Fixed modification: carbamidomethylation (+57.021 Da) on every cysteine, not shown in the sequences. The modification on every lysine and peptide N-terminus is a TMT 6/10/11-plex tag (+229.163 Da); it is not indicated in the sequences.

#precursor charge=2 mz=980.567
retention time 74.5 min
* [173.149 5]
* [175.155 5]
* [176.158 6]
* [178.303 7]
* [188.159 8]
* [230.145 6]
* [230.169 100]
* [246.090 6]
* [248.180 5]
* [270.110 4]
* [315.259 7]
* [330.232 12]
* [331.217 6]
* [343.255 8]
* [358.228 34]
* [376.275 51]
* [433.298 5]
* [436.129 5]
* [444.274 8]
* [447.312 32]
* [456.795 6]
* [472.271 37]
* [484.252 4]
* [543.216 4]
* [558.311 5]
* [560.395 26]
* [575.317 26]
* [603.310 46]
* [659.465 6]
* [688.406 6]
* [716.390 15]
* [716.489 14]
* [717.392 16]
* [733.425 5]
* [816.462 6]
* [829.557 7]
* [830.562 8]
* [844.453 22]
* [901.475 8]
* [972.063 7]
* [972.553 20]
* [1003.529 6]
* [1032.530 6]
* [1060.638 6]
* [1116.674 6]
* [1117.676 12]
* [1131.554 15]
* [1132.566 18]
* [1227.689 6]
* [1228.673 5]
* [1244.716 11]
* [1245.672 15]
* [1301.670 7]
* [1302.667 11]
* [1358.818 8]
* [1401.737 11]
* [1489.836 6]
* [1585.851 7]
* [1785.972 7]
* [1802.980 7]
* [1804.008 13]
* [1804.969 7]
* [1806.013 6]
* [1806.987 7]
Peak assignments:
ion	m/z
y1 +K	376.275
y2 +A	447.312
y3 +L	560.395
y4 +V	659.465
y5 +G	716.489
y9	1116.674
b1 +Q	358.228
b2 +N	472.271
b3 +M	603.310
b4 +L	716.390
b5 +Q	844.453
b6 +G	901.475
b8 +TE	1131.554
b10 +IG	1301.670
a1	330.232
a2	444.274
a3	575.317
a5	816.462
internal NM	246.090
whole tag	230.169
b8 13C	1132.566
Candidate sequences:
1. QNMLQGTEIGVLAK, 0.99
Formula: C80[13C]8H152N20[15N]2O25S
Monoisotopic mass: 1959.1229 Da
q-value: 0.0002
Species: Mus musculus
Stretches of unproven order: T7-E8

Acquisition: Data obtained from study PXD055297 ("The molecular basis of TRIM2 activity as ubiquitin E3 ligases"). The study covers Homo sapiens and Mus musculus. Proteolysis: trypsin. Fragmentation type: HCD.